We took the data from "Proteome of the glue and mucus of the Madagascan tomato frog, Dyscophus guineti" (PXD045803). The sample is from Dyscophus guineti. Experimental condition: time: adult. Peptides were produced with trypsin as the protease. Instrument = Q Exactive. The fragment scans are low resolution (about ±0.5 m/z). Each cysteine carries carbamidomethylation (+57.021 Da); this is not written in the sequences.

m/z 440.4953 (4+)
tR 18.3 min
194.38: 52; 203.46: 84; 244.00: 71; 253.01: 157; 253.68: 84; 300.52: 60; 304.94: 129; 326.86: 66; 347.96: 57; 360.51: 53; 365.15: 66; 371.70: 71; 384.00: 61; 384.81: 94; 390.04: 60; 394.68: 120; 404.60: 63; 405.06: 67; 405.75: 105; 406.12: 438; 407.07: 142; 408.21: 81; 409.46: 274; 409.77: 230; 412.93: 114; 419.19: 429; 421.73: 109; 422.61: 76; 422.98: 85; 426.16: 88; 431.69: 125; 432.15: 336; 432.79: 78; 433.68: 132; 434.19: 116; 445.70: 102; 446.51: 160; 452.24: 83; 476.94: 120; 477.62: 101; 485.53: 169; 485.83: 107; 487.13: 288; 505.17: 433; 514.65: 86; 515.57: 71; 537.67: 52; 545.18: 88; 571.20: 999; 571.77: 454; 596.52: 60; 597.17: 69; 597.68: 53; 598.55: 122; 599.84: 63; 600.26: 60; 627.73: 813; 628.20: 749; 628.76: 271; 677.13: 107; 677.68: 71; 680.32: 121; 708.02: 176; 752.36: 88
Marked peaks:
- y(3)+, 304.94
- y(4)+, 406.12
- y(4)+ isotope, 407.07
- b(11)+++, 419.19
- y(5)+, 505.17
- b(9)++, 514.65
- y(10)++, 545.18
- b(10)++, 571.20
- y(6)-H2O+, 600.26
- b(11)++, 627.73
- b(12)++, 677.13
Candidate: NNKEPSKTELLVTGTK (prob. 0.99)
Mods: none
Monoisotopic mass: 1757.9523 Da
Mass error: -0.1 ppm
Bond coverage: 6 of 15
Protein: PRIT domain-containing protein (A0AAU7BBB6)
Order taken from the database: N1-S6, K7-E9, G14-K16